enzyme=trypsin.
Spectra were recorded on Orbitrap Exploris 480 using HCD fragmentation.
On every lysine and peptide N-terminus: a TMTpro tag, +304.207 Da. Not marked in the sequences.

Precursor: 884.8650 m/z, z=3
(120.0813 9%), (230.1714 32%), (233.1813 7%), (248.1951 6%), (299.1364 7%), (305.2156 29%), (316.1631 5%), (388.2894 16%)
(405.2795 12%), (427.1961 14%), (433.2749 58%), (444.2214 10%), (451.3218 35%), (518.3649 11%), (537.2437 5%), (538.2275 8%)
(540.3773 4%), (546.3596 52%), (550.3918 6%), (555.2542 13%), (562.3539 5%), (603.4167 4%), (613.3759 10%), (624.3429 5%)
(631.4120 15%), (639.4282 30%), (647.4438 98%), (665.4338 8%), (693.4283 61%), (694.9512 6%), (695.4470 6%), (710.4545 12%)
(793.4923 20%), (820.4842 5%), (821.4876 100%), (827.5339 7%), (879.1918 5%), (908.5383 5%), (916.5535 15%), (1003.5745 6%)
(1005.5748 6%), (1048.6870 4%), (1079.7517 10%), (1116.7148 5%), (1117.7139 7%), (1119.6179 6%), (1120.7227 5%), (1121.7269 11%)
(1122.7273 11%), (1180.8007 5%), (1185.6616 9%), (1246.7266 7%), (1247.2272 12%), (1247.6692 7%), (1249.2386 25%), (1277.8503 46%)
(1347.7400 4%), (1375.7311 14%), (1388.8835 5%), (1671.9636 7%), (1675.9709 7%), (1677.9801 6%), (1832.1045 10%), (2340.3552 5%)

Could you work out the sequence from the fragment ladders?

The precursor sits at m/z 884.8650 with charge 3+, so the neutral mass is 2651.573 Da.

y-ion ladder, read starting at the C-terminus, from H2O plus a proton (19.018):
y1 451.3218: +432.3040 = K(+304.21)
y2 550.3918: +99.0700 = V
y3 647.4438: +97.0520 = P
y4 1079.7517: +432.3079 = K(+304.21)
y5 1180.8007: +101.0490 = T
y6 1277.8503: +97.0496 = P
y? 1832.1045: +554.2542 = a gap of unknown composition
Last y -> MH+ (whole peptide): 820.48 = a gap of unknown composition

b series, N-terminal end first, starting from the mass of a proton (1.007):
b1 433.2749: +432.2676 = Q with the terminal +304.21
b2 546.3596: +113.0847 = L/I
b3 693.4283: +147.0687 = F
b4 821.4876: +128.0593 = Q
b6 1005.5748: +184.0872 = tentatively P + S, order unknown
b7 1119.6179: +114.0431 = N
b8 1247.6692: +128.0513 = Q
b9 1375.7311: +128.0619 = Q

So far the sequence reads QLFQ(184.0872 Da)NQQPTKPVK, with masses in place of the unread parts. Mass does not tell L from I, so L stands for either.

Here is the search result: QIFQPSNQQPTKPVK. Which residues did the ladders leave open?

184.0872 = PS (calculated 184.085)
Peptide mass: 2651.558 Da (calculated).

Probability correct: 0.99
Annotated peaks: 120.0813 immonium F; 299.1364 internal-PSN; 305.2156 tag ion; 405.2795 a1; 427.1961 internal-QPSN; 433.2749 b1; 451.3218 y1; 518.3649 a2; 540.3773 y4++; 546.3596 b2; 550.3918 y2; 555.2542 internal-PSNQQ; 631.4120 internal-PTK; 639.4282 y6++; 647.4438 y3; 665.4338 a3; 693.4283 b3; 694.9512 y7-NH3++; 695.4470 y7-NH3++ M+1; 793.4923 a4; 821.4876 b4; 827.5339 internal-PTKPV; 879.1918 precursor-NH3+++; 916.5535 y11++; 1003.5745 b12++; 1005.5748 b6; 1079.7517 y4; 1119.6179 b7; 1180.8007 y5; 1247.6692 b8; 1277.8503 y6; 1347.7400 a9; 1375.7311 b9; 1388.8835 y7-NH3; 1832.1045 y11